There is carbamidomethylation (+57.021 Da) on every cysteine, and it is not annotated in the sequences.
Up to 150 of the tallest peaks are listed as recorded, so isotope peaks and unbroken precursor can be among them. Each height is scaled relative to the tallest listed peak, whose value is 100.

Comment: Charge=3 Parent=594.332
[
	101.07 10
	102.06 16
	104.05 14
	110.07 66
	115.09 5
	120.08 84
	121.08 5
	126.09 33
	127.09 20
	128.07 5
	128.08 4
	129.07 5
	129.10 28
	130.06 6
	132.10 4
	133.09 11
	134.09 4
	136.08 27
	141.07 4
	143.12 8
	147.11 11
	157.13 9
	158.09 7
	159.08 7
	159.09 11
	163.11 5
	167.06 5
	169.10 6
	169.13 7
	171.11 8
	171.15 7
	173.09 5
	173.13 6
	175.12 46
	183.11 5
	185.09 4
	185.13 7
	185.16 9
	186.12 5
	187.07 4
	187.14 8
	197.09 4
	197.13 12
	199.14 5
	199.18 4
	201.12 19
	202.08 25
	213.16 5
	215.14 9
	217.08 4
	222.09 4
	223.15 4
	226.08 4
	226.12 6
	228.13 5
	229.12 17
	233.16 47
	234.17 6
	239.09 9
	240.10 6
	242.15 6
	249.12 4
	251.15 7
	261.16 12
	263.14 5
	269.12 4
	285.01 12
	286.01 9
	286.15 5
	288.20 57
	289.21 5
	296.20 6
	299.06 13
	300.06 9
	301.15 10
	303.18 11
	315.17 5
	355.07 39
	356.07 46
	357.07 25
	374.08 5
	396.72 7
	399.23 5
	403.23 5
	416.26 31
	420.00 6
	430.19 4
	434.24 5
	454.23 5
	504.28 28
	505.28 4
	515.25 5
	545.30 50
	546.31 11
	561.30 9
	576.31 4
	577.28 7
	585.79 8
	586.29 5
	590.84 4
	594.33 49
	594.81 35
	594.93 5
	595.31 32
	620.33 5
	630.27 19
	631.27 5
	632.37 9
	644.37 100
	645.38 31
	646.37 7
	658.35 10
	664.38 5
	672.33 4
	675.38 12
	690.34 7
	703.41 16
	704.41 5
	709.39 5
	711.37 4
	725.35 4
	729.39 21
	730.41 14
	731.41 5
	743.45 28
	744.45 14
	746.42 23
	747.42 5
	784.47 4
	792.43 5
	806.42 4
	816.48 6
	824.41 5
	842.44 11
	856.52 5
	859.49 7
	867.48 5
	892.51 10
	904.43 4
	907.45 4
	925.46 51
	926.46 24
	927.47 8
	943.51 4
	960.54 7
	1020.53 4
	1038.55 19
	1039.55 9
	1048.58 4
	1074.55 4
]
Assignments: y1 = 175.12; y2 = 303.18; y3 = 416.26; y4 = 545.30; y5 = 644.37; y6 = 743.45; y7 = 856.52; b2 = 197.13; b3 = 296.20; b8 = 709.39; b10 = 925.46; b11 = 1038.55; y1-NH3 = 158.09; y2-NH3 = 286.15; y3-NH3 = 399.23; b9-H2O = 792.43; b10-H2O = 907.45; b11-H2O = 1020.53; a2 = 169.13; prec+++ = 594.33; internal PTGSAT = 515.25; imm(Q) = 101.07; imm(E) = 102.06; y5 isotope = 645.38; y6 isotope = 744.45; b10 isotope = 926.46; b10 2nd isotope = 927.47; b11 isotope = 1039.55
Peptide: VPVPTGSATDLVVELQR 99%
Intensity explained: 30% | Source protein: Glyceraldehyde-3-phosphate dehydrogenase (gap, Q9Z518) | Protein positions: 235-251 | Protein's organism: Streptomyces coelicolor | Neutral mass: 1779.974 Da | Stretches of unproven order: V1-P2, P4-A8, T9-D10

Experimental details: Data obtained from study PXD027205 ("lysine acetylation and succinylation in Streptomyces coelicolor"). Sampled organism(s): Streptomyces coelicolor. The study maps lysine acetylation and succinylation in Streptomyces coelicolor and tests how deleting the sirtuin-type deacylases CobB1 and CobB2 changes them. Wild type was profiled for the acetylome, and wild type, ∆SccobB1 and ∆SccobB2 were quantified in three biological replicates after antibody enrichment of acetylated or succinylated peptides. Sample details: strain: M145; material: mycelium cells; medium: TSB with 50 mM glucose; time: log phase, 2 days. The digestion used trypsin. Precursors were fragmented using HCD; instrument: Q Exactive HF-X.